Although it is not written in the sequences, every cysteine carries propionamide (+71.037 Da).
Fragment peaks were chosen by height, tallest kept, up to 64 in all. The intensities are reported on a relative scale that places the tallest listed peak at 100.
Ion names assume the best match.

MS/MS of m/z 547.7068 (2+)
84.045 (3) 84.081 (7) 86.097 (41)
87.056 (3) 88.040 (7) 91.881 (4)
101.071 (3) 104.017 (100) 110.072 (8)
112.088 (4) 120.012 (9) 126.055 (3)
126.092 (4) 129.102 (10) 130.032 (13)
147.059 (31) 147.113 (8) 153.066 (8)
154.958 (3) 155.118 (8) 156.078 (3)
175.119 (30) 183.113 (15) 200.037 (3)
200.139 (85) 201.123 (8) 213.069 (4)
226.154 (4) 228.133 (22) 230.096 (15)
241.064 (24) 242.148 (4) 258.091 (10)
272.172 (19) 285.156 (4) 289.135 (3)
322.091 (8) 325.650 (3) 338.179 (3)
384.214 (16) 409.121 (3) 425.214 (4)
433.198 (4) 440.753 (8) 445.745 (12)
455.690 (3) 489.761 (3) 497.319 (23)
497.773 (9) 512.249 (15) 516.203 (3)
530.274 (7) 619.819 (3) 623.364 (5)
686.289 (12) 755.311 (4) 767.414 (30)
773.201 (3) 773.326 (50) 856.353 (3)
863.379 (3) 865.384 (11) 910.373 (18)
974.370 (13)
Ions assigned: 175.119 is y1, 338.179 is y2, 425.214 is y3, 512.249 is y4, 686.289 is y5, 773.326 is y6, 322.091 is b2, 409.121 is b3, 755.311 is y6-H2O, 258.091 is b2-CH4SO, 147.059 is a1, 112.088 is imm. R-NH3
Best hit: CM(ox)SCSSYR, probability 0.99
Mods: oxidation on M2
Calculated mass: 1093.3991 Da
Precursor error: -0.0 ppm
Explained intensity: 21%
Cleavages seen: 6 of 7
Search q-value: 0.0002

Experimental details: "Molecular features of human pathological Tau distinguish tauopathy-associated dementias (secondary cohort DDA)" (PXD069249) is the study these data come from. The sample originates from Homo sapiens. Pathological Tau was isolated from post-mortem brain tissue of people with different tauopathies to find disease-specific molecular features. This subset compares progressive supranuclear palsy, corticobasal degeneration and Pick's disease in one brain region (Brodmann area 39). Enzyme used for proteolysis: trypsin. Spectra were acquired by HCD fragmentation; the instrument was Q Exactive HF.